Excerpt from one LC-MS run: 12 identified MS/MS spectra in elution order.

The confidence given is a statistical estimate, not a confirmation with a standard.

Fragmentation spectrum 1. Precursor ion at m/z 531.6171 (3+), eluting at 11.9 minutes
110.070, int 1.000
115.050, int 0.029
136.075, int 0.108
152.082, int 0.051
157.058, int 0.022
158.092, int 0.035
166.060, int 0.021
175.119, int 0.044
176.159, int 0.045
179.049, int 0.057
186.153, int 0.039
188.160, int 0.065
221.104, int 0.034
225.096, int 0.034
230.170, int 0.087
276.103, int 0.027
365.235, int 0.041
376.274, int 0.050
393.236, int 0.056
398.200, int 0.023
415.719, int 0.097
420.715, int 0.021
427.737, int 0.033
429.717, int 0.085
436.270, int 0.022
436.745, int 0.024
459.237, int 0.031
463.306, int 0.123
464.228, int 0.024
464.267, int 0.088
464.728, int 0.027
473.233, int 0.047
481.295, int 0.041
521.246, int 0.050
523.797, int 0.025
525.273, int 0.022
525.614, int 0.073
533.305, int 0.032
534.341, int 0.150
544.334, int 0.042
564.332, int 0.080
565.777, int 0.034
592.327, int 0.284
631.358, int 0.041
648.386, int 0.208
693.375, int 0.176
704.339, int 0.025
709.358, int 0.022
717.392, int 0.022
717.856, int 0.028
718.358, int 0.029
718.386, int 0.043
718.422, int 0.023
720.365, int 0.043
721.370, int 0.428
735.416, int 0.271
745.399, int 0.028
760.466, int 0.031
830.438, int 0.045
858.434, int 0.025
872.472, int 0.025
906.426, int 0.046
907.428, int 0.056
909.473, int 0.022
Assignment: [+229.1629]-YAQEHSNASK[+229.1629]
Assignment confidence: near certain
Marked peaks:
  376.274 y1
  463.306 y2
  534.341 y3
  648.386 y4
  735.416 y5
  872.472 y6
  436.745 y6 2+
  393.236 b1
  464.267 b2
  592.327 b3
  721.370 b4
  858.434 b5
  429.717 b5 2+
  473.233 b6 2+
  565.777 b8 2+
  631.358 y4-NH3
  718.386 y5-NH3
  427.737 y6-H2O 2+
  704.339 b4-NH3
  420.715 b5-H2O 2+
  464.228 b6-H2O 2+
  521.246 b7-H2O 2+
  365.235 a1
  436.270 a2
  564.332 a3
  693.375 a4
  525.614 precursor-H2O 3+
  225.096 int HS
  110.070 H immonium
  136.075 Y immonium
  230.170 whole tag
  464.728 b6-H2O 2+ iso1

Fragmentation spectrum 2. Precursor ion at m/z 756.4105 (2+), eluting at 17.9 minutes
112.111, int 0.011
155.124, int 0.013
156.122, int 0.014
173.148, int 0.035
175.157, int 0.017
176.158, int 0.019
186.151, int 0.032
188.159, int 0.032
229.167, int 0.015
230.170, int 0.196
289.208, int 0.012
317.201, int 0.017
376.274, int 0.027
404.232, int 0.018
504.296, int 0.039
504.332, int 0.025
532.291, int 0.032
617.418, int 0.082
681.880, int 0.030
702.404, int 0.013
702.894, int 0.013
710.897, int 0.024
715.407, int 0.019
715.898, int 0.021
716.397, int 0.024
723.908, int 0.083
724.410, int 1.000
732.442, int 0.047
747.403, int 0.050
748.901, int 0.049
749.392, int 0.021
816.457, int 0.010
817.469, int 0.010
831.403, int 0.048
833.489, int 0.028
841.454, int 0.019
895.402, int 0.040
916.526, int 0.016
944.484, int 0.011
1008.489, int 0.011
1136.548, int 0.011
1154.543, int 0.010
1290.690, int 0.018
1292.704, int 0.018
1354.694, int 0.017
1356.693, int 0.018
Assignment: [+229.1629]-SSQM[+15.9949]TDIQK[+229.1629]
Assignment confidence: near certain
Marked peaks:
  376.274 y1
  504.332 y2
  617.418 y3
  732.442 y4
  833.489 y5
  317.201 b1
  404.232 b2
  532.291 b3
  895.402 b6
  1008.489 b7
  1136.548 b8
  816.457 y5-NH3
  916.526 y6-CH4SO
  831.403 b6-CH4SO
  944.484 b7-CH4SO
  289.208 a1
  504.296 a3
  724.410 precursor-CH4SO 2+
  747.403 precursor-H2O 2+
  230.170 whole tag

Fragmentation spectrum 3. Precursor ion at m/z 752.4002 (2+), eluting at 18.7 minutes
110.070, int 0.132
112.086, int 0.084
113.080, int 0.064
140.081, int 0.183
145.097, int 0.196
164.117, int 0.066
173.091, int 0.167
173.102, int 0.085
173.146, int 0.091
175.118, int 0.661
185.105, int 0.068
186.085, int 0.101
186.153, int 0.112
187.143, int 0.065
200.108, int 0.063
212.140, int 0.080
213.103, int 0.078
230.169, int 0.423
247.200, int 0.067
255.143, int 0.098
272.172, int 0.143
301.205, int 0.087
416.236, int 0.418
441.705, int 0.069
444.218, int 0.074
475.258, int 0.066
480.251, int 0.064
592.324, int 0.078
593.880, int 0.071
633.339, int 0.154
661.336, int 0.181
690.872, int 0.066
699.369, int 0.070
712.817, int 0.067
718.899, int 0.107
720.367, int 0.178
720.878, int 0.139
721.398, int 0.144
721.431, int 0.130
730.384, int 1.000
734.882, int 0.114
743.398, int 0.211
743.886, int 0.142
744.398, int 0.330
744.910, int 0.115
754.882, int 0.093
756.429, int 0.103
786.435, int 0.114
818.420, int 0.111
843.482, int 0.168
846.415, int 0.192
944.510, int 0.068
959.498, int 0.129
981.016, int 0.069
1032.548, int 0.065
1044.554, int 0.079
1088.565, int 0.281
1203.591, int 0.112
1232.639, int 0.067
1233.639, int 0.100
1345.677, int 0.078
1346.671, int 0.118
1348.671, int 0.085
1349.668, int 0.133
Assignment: [+229.1629]-ADGSTGQLTATPR
Assignment confidence: near certain
Marked peaks:
  175.118 y1
  272.172 y2
  786.435 y7
  843.482 y8
  944.510 y9
  1088.565 y11
  1203.591 y12
  301.205 b1
  416.236 b2
  661.336 b5
  846.415 b7
  959.498 b8
  1232.639 b11
  255.143 y2-NH3
  633.339 a5
  818.420 a7
  743.398 precursor-H2O 2+
  743.886 precursor-NH3 2+
  112.086 R-NH3 immonium
  230.169 whole tag
  1233.639 b11 iso1

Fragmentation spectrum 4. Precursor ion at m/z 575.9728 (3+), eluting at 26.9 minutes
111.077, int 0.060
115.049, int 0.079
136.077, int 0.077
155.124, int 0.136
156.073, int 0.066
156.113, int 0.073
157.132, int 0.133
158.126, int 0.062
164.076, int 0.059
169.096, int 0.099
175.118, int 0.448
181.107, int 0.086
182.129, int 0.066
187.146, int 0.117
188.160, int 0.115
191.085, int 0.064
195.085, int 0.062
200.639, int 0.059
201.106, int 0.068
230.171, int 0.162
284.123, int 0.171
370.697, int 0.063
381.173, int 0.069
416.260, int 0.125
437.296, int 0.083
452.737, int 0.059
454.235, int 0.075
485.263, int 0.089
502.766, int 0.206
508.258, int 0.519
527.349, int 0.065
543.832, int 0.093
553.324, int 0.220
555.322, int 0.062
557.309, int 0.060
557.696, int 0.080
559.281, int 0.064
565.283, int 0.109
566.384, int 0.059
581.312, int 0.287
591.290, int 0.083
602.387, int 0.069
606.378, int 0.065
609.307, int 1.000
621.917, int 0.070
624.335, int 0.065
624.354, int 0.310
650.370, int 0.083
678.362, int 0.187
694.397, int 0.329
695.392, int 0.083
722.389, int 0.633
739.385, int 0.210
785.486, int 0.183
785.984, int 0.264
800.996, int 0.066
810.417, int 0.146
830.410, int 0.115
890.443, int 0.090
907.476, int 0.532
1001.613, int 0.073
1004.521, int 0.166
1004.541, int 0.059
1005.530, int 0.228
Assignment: [+229.1629]-YDTLPPADAHLQR
Assignment confidence: near certain
Marked peaks:
  175.118 y1
  416.260 y3
  553.324 y4
  624.354 y5
  739.385 y6
  810.417 y7
  907.476 y8
  454.235 y8 2+
  1004.521 y9
  502.766 y9 2+
  508.258 b2
  609.307 b3
  722.389 b4
  890.443 y8-NH3
  591.290 b3-H2O
  581.312 a3
  694.397 a4
  169.096 int PA
  284.123 int PAD
  381.173 int PPAD
  136.077 Y immonium

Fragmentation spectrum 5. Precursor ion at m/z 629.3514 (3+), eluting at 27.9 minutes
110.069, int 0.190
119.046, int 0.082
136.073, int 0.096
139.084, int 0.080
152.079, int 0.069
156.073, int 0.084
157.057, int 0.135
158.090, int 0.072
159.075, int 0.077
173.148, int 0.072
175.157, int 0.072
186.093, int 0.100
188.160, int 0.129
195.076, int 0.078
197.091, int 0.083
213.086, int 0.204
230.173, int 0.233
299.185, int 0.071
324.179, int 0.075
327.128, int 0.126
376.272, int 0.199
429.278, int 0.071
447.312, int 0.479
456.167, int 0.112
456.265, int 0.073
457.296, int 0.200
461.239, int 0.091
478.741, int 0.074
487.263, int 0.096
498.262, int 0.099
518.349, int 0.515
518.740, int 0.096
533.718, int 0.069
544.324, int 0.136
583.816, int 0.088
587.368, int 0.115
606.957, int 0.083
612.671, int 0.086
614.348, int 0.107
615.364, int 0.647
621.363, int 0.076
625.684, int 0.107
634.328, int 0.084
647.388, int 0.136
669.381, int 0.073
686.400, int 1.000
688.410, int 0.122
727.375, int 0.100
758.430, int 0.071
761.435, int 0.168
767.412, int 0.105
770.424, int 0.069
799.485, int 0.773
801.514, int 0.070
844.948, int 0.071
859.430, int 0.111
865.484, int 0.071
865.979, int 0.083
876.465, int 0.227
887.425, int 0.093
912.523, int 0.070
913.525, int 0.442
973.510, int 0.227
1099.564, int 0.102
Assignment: [+229.1629]-QVSAALNPDNEAAK[+229.1629]
Assignment confidence: near certain
Marked peaks:
  376.272 y1
  447.312 y2
  518.349 y3
  647.388 y4
  761.435 y5
  876.465 y6
  973.510 y7
  487.263 y7 2+
  457.296 b2
  544.324 b3
  615.364 b4
  686.400 b5
  799.485 b6
  913.525 b7
  859.430 y6-NH3
  478.741 y7-NH3 2+
  669.381 b5-NH3
  587.368 a4
  159.075 int SA
  213.086 int PD
  327.128 int NPD
  456.167 int PDNE

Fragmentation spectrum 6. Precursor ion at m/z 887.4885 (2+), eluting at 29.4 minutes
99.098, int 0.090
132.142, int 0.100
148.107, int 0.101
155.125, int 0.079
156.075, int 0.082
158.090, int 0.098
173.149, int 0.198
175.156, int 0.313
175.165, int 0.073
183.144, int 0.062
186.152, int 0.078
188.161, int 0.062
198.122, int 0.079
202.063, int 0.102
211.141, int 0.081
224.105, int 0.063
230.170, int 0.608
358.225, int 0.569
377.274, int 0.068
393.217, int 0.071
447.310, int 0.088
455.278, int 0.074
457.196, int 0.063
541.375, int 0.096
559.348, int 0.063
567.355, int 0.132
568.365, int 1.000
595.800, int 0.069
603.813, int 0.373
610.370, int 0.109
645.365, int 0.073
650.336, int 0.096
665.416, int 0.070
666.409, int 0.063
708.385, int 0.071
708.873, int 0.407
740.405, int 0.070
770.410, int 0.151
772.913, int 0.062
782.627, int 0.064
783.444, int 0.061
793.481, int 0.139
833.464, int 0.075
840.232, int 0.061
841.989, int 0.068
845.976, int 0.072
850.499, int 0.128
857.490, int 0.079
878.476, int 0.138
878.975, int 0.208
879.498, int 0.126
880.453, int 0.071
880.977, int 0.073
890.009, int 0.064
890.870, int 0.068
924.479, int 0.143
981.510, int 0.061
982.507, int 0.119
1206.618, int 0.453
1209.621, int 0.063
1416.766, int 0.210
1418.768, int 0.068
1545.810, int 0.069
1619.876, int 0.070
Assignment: [+229.1629]-QPLPQGPGC[+57.0215]YAK[+229.1629]
Assignment confidence: near certain
Marked peaks:
  447.310 y2
  610.370 y3
  770.410 y4
  924.479 y6
  981.510 y7
  1206.618 y9
  603.813 y9 2+
  1416.766 y11
  708.873 y11 2+
  358.225 b1
  455.278 b2
  568.365 b3
  665.416 b4
  793.481 b5
  850.499 b6
  833.464 b6-NH3
  878.476 precursor-H2O 2+
  878.975 precursor-NH3 2+
  230.170 whole tag

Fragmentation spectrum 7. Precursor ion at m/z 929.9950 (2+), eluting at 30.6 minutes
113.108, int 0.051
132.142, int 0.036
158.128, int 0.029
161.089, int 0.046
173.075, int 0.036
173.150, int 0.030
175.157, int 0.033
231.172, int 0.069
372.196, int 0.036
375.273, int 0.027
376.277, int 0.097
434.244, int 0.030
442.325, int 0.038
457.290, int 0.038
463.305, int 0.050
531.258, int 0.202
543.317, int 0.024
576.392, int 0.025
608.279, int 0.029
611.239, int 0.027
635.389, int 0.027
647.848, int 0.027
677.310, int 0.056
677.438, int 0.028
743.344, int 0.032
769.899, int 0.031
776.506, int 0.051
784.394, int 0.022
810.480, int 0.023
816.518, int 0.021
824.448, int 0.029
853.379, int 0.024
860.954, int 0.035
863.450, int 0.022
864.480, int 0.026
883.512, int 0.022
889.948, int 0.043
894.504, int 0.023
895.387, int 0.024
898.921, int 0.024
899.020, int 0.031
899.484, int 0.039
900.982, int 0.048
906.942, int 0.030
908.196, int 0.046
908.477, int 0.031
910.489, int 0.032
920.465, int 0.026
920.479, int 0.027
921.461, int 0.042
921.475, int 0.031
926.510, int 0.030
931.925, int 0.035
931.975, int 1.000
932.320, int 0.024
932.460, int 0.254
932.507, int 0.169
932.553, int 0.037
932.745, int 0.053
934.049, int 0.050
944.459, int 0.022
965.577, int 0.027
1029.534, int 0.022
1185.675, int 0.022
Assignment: [+229.1629]-GEDGSYGTSVTLSK[+229.1629]
Assignment confidence: very likely
Marked peaks:
  376.277 y1
  463.305 y2
  576.392 y3
  677.438 y4
  776.506 y5
  531.258 b3
  895.387 b7
  921.475 precursor-NH3 2+

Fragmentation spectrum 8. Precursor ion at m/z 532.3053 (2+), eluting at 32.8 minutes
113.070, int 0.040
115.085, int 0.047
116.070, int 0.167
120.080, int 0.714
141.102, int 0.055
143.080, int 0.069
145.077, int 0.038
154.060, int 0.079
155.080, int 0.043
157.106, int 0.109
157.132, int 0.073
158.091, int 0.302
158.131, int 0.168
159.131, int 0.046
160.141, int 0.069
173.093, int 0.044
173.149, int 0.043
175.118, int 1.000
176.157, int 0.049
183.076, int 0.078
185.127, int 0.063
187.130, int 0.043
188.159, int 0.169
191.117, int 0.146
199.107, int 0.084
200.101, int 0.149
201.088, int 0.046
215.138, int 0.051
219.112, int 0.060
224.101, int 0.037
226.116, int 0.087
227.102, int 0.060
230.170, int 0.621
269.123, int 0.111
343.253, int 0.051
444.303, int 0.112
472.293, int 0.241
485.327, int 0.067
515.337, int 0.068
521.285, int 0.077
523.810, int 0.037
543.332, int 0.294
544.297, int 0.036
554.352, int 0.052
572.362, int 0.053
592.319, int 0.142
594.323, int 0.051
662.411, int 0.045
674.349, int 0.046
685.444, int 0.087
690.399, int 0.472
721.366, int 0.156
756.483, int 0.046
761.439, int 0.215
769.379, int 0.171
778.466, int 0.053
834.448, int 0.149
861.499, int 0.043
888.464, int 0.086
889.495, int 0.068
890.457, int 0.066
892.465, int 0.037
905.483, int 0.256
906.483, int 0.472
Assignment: [+229.1629]-LEAFAQR
Assignment confidence: very likely
Marked peaks:
  175.118 y1
  521.285 y4
  592.319 y5
  721.366 y6
  343.253 b1
  472.293 b2
  543.332 b3
  690.399 b4
  761.439 b5
  889.495 b6
  157.106 y1-H2O
  158.091 y1-NH3
  444.303 a2
  515.337 a3
  861.499 a6
  173.093 int EA-CO
  183.076 int EA-H2O
  191.117 int AF-CO
  200.101 int AQ
  201.088 int EA
  219.112 int AF
  120.080 F immonium
  230.170 whole tag

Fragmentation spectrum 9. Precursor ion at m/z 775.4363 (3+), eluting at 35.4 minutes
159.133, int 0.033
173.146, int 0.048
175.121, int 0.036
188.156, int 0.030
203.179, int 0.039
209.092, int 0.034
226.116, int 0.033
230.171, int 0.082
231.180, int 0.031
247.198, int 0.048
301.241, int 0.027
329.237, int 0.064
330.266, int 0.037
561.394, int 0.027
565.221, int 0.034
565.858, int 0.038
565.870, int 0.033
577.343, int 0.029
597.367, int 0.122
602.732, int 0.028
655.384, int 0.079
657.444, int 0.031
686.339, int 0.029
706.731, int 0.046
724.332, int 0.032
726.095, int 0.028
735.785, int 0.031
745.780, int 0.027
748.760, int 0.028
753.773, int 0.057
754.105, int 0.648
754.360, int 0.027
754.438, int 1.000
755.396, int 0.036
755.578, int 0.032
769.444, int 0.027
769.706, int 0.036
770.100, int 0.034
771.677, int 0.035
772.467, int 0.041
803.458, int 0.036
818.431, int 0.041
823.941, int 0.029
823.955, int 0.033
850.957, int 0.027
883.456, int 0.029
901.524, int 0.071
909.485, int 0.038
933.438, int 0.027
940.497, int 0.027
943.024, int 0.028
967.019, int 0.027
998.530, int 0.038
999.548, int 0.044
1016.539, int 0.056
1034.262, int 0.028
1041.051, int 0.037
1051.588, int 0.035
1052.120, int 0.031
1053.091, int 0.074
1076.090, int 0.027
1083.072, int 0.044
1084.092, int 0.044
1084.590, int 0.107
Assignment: [+229.1629]-VGSSLVEDDK[+229.1629]M[+15.9949]ELAK[+229.1629]
Assignment confidence: very likely
Marked peaks:
  597.367 y6 2+
  998.530 y14 2+
  329.237 b1
  772.467 b6
  1016.539 b8
  818.431 b11 2+
  301.241 a1
  754.105 precursor-CH4SO 3+
  230.171 whole tag
  754.438 precursor-CH4SO 3+ iso1

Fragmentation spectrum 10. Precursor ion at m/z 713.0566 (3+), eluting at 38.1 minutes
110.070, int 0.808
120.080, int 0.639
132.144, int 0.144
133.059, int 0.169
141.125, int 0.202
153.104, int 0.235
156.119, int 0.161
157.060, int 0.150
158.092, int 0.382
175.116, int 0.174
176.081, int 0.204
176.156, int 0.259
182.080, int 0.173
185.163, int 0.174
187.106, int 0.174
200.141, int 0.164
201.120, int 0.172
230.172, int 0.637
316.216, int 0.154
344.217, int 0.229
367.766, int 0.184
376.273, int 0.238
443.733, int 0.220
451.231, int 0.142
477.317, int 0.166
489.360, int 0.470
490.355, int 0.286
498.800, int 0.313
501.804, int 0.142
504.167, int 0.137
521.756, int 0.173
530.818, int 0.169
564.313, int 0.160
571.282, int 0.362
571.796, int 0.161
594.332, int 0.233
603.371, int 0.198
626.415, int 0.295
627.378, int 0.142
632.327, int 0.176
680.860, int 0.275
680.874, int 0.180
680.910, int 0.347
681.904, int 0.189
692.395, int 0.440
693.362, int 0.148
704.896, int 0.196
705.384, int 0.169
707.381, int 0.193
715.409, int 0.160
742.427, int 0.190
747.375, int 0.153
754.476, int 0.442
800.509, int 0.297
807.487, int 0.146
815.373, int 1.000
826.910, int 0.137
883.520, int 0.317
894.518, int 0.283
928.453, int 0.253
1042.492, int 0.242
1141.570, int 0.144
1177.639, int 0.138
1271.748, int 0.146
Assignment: [+229.1629]-NPSGDDINVLEQHIK[+229.1629]
Assignment confidence: near certain
Marked peaks:
  376.273 y1
  489.360 y2
  626.415 y3
  754.476 y4
  883.520 y5
  498.800 y6 2+
  344.217 b1
  815.373 b6
  928.453 b7
  1042.492 b8
  1141.570 b9
  316.216 a1
  707.381 precursor-NH3 3+
  110.070 H immonium
  230.172 whole tag

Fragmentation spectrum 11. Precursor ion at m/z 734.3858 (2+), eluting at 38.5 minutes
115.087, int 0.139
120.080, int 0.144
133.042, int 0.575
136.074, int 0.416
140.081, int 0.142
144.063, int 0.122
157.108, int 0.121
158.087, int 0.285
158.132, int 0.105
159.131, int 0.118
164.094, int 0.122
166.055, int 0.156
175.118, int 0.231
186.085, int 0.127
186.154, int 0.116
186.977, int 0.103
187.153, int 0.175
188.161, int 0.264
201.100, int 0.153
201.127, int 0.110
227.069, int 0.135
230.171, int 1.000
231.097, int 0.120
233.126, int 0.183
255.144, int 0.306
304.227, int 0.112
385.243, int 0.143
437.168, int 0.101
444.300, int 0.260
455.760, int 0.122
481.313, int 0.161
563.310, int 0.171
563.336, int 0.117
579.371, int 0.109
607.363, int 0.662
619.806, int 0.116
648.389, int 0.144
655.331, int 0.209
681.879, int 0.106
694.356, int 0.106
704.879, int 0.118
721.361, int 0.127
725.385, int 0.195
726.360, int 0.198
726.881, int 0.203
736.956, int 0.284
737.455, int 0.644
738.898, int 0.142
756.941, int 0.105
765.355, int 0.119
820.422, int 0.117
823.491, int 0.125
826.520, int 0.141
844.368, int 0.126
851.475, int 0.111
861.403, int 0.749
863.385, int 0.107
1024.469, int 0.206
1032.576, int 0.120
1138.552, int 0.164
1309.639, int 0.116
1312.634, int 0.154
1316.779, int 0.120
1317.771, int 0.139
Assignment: [+229.1629]-TLYPFGQC[+57.0215]PR
Assignment confidence: very likely
Marked peaks:
  175.118 y1
  861.403 y7
  1024.469 y8
  444.300 b2
  607.363 b3
  851.475 b5
  157.108 y1-H2O
  255.144 y2-NH3
  844.368 y7-NH3
  579.371 a3
  823.491 a5
  725.385 precursor-H2O 2+
  120.080 F immonium
  133.042 C(cam) immonium
  136.074 Y immonium
  230.171 whole tag

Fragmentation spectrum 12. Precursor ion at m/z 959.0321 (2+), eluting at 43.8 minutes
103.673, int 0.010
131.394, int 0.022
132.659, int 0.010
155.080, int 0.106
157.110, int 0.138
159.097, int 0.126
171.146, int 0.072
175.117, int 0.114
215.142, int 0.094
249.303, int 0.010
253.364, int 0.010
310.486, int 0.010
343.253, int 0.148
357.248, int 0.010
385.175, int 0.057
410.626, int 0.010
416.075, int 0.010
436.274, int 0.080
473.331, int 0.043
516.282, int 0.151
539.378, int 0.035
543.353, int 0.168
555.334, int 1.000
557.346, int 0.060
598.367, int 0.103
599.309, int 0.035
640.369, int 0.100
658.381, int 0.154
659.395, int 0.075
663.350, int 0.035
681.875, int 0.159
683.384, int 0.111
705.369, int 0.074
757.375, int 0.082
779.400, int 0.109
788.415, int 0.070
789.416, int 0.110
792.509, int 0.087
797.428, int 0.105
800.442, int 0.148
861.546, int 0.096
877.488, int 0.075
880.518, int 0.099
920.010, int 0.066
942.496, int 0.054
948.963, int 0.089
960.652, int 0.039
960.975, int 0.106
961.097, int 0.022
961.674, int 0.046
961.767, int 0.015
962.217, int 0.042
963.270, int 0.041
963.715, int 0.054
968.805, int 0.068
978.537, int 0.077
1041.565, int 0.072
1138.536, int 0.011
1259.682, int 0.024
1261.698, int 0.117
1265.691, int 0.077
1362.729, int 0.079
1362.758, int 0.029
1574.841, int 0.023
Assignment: [+229.1629]-LPDPGPAPGIDDGLVVR
Assignment confidence: very likely
Marked peaks:
  175.117 y1
  543.353 y5
  658.381 y6
  1265.691 y13
  1362.729 y14
  681.875 y14 2+
  1574.841 y16
  343.253 b1
  555.334 b3
  877.488 b7
  1259.682 b11
  640.369 y6-H2O
  779.400 y16-NH3 2+
  155.080 int PG

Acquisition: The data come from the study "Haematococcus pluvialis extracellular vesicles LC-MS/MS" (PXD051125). EVs isolated from culture medium; proteins extracted with an exosome protein kit, reduced with DTT, alkylated with iodoacetamide, trypsin digested, C18 desalted, TMT labelled, HPLC fractionated, LC-MS/MS, MaxQuant. Experimental condition: organism: Haematococcus pluvialis; material: extracellular vesicles from culture medium; treatment: high light (350 µmol/m2/s) and sodium acetate (45 mM) stress; extract: exosome protein extraction kit, tryptic peptides; method: TMT labelling, HPLC fractionation, LC-MS/MS. Protein digestion was performed with trypsin.